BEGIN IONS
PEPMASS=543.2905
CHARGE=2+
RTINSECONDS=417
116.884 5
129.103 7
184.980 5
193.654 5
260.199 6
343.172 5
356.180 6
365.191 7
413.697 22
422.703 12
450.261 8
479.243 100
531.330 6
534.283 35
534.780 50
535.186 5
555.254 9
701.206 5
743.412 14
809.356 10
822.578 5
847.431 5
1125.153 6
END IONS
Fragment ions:
| m/z | ion |
|---|---|
| 260.199 | y2 |
| 531.330 | y4 |
| 743.412 | y6 |
| 450.261 | y7(2+) |
| 343.172 | b3 |
| 555.254 | b5 |
| 356.180 | b6(2+) |
| 413.697 | b7(2+) |
| 129.103 | y1-H2O |
| 809.356 | b7-NH3 |
| 534.283 | precursor-H2O(2+) |
| 534.780 | precursor-NH3(2+) |
Ranking:
#1 GERPDRDLK | very high
Chemical formula: C44H76N16O16; Calculated mass: 1084.5625 Da; Error: +3.6 ppm; Explained intensity: 53%; Stretches of unproven order: G1-E2, P4-D5, L8-K9

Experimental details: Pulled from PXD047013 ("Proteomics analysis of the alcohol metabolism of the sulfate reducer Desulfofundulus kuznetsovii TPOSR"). Organism: Desulfofundulus sp. TPOSR. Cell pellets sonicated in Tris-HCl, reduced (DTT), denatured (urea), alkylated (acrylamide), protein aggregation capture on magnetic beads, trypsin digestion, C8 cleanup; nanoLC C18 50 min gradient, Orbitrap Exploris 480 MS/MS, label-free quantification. Sample details: strain: TPOSR (DSM 110707); genome: GCF_011393055.1; material: cells; treatment: lactate (20 mM) as electron donor; time: mid-exponential phase. Digestion: trypsin. Peptides were fragmented with HCD and the spectra were recorded on Orbitrap Exploris 480.